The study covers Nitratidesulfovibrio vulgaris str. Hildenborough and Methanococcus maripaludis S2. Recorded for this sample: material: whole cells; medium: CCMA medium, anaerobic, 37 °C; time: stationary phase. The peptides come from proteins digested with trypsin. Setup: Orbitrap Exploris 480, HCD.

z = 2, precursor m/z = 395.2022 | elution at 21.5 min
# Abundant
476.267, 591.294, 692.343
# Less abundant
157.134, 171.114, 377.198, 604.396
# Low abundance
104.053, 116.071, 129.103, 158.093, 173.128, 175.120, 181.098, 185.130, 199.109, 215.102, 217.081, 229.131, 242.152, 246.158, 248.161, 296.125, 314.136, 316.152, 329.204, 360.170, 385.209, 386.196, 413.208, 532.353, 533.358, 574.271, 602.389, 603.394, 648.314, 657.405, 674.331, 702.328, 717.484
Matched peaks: 104.053 is M immonium; 158.093 is y1-NH3; 171.114 is a2; 175.120 is y1; 181.098 is b2-H2O; 199.109 is b2; 215.102 is int(DV); 217.081 is int(TD); 229.131 is y2-NH3; 246.158 is y2; 296.125 is b3-H2O; 314.136 is b3; 316.152 is int(TDV); 360.170 is y3-NH3; 377.198 is y3; 385.209 is a4; 386.196 is parent-H2O 2+; 413.208 is b4; 476.267 is y4; 574.271 is y5-NH3; 591.294 is y5; 674.331 is y6-H2O; 692.343 is y6
Candidates:
1. PTDVMAR [0.99]
Modified residues: none | Chemical formula: C32H56N10O11S | Calculated mass: 788.3851 Da | Backbone bonds with an ion: 6 of 6 | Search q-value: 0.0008 | Neutral mass: 788.390 Da | Cleavage: one end was not made by the enzyme | Residues the ladder does not order: none